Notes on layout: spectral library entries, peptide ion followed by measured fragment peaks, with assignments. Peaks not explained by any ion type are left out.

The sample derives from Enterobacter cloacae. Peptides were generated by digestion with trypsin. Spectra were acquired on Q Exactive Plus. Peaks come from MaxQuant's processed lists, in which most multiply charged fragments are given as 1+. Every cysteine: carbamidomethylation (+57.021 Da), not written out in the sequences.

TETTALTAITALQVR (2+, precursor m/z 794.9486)
157.134 5 int. AL-CO
173.092 5 int. TA
175.120 16 y(1)
185.129 8 int. AL
203.103 13 a(2)
213.088 4 b(2)-H2O
231.098 22 b(2)
256.130 10 int. TTA-H2O
274.141 4 int. TTA
286.176 5 int. TAL
314.135 11 b(3)-H2O
332.146 8 b(3)
402.247 8 y(3)
415.183 9 b(4)-H2O
486.221 17 b(5)-H2O
504.227 5 b(5)
515.332 10 y(4)
586.371 14 y(5)
599.306 8 b(6)-H2O
687.417 40 y(6)
771.391 6 b(8)-H2O
800.501 47 y(7)
871.539 57 y(8)
972.588 100 y(9)
1067.665 4 y(10)-H2O
1085.671 61 y(10)
1156.712 26 y(11)
1257.758 13 y(12)
1358.801 11 y(13)
Confidence: high, 99%

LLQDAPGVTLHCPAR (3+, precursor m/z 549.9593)
127.087 3 int. PG-CO
155.082 6 int. PG
173.128 5 int. VT-CO
175.119 13 y(1)
199.181 37 a(2)
201.123 3 int. VT
227.176 9 b(2)
242.151 3 int. LQ
244.093 9 int. QD
254.150 5 int. PGV
315.131 6 int. QDA
343.210 9 y(3)
355.199 2 int. PGVT
503.240 16 y(4)
640.300 27 y(5)
647.326 5 y(12)^2+
711.353 3 y(13)^2+
753.382 11 y(6)
854.431 37 y(7)
953.501 6 y(8)
1010.522 21 y(9)
1089.559 6 y(10)-H2O
1107.575 100 y(10)
1178.615 17 y(11)
1403.679 34 y(13)-H2O
Confidence: high, 99%

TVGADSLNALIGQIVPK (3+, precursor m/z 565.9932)
129.103 16 y(1)-H2O
130.087 5 y(1)-NH3
147.113 13 y(1)
158.093 5 int. NA-CO
173.129 99 a(2)
185.166 5 int. IV-CO
186.088 23 int. NA
201.124 32 b(2)
213.161 4 int. IV
226.156 13 y(2)-H2O
244.167 94 y(2)
299.173 61 int. LNA
331.127 5 int. GADS
343.236 19 y(3)
398.245 24 int. GQIV
412.258 17 int. LNAL
426.200 6 b(5)-H2O
456.318 4 y(4)
513.233 9 b(6)-H2O
531.243 7 b(6)
584.385 5 y(5)
626.316 12 b(7)-H2O
641.401 100 y(6)
644.330 10 b(7)
740.359 7 b(8)-H2O
741.350 7 b(8)-NH3
754.487 80 y(7)
758.372 26 b(8)
811.397 26 b(9)-H2O
829.409 34 b(9)
867.570 23 y(8)
924.480 9 b(10)-H2O
938.609 11 y(9)
942.488 5 b(10)
1052.655 12 y(10)
Confidence: high, 99%